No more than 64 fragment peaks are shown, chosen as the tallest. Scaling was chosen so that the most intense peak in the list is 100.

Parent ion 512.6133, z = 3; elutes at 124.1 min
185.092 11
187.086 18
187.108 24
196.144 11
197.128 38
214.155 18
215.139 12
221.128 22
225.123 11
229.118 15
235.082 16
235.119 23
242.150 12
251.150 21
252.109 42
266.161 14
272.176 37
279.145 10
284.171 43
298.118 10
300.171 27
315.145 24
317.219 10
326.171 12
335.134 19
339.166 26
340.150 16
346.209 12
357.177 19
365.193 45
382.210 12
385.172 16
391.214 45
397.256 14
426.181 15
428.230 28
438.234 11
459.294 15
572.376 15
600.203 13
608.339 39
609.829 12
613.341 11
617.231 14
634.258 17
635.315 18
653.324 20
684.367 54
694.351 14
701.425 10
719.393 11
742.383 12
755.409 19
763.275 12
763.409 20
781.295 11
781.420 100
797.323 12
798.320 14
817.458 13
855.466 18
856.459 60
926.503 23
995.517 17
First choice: LWQIDVPSAELHK [secure]
Modifications: none; Theoretical neutral mass: 1534.8144 Da; Precursor mass error: +2.4 ppm; Share of listed intensity explained: 37%; Cleavages seen: 7 of 12; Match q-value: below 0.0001; From protein: 4-diphosphocytidyl-2-C-methyl-D-erythritol kinase (ispE, Q8KCC7); Protein positions: 115-127; Protein's organism: Chlorobaculum tepidum; Observed mass: 1534.818 Da
Peak assignments:
266.16: y2-18
272.18: a2
284.17: y2
300.17: b2
357.18: internal QID
382.21: y7-18^2+
385.17: internal PSAE
391.21: y7^2+
397.26: y3
428.23: b3
609.83: y11-18^2+
635.32: internal PSAELH
684.37: y6
755.41: b6
763.41: y7-18
781.42: y7
995.52: y9

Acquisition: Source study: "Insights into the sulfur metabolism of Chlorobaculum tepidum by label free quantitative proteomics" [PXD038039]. The material is from Chlorobaculum tepidum TLS. Protein digestion was performed with trypsin. Precursors were fragmented using HCD.